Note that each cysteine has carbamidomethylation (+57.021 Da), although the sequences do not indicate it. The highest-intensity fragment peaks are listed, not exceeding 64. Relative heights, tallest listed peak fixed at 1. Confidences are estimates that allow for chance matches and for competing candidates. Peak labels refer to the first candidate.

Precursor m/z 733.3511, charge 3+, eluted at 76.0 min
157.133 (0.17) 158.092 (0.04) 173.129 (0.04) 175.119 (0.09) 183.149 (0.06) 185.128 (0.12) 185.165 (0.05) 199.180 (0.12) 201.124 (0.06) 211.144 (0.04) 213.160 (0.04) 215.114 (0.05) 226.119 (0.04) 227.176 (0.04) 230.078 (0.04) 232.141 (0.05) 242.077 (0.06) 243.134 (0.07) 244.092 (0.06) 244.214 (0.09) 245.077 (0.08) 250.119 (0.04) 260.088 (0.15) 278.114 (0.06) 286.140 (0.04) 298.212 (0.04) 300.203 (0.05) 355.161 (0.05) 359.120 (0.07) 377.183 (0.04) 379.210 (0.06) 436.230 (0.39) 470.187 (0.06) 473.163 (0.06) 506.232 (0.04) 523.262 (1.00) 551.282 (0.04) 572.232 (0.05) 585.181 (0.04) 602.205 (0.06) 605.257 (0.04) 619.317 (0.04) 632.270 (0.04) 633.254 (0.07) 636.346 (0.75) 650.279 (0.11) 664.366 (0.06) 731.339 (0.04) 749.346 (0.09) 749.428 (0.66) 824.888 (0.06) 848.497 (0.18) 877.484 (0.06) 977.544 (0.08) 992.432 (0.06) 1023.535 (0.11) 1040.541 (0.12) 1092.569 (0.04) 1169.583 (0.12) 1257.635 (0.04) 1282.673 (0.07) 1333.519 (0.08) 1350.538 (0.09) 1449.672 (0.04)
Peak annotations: 175.119 is y1 +R, 232.141 is y2 +G, 379.210 is y3 +F, 436.230 is y4 +G, 523.262 is y5 +S, 636.346 is y6 +I, 749.428 is y7 +L, 848.497 is y8 +V, 977.544 is y9 +E, 1092.569 is y10 +D, 260.088 is b3 +DGS, 650.279 is b6 +LNY, 749.346 is b7 +V, 992.432 is b9 +NE, 1350.538 is b12 +NDE, 158.092 is y1-NH3, 215.114 is y2-NH3, 506.232 is y5-NH3, 619.317 is y6-NH3, 242.077 is b3-H2O, 355.161 is b4-H2O, 470.187 is b5-NH3, 632.270 is b6-H2O, 633.254 is b6-NH3, 731.339 is b7-H2O, 1333.519 is b12-NH3, 173.129 is int(SL-CO), 185.165 is int(VL-CO), 199.180 is int(LI-CO), 201.124 is int(SL), 213.160 is int(VL), 227.176 is int(LI), 230.078 is int(ND), 244.092 is int(NE), 245.077 is int(DE), 250.119 is int(NY-CO), 278.114 is int(NY), 359.120 is int(END), 377.183 is int(NYV), 473.163 is int(NEND)
Interpretation: DGSLNYVNENDEVLISGFGR
Assignment confidence: 99%
Modifications: none
Formula: C94H144N26O35
Theoretical neutral mass: 2197.0287 Da
Error: +1.2 ppm
Explained intensity: 76%
Bonds covered: 14 of 19
Organism: Entamoeba histolytica
Stretches of unproven order: D1-S3, L4-Y6, N8-E9
Probable second peptide in the scan: AIIEYNVLEQFK [z=2] - 185.128 is b2, 298.212 is b3, 551.282 is y4, 664.366 is y5, 1040.541 is y8, 1169.583 is y9, 1282.673 is y10

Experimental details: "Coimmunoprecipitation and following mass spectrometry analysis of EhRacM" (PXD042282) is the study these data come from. The sample comes from Entamoeba histolytica HM-1:IMSS. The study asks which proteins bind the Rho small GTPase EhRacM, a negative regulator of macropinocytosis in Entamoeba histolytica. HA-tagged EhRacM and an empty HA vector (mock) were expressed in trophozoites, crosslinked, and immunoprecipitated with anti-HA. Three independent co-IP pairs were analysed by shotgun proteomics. Conditions of this sample: strain: HM-1:IMSS; material: trophozoites; genotype: HA-EhRacM overexpression; treatment: DSP crosslinking; medium: BIS medium; extract: anti-HA co-immunoprecipitation eluate. Proteins were proteolysed with trypsin. The spectra were recorded on Orbitrap Fusion Lumos.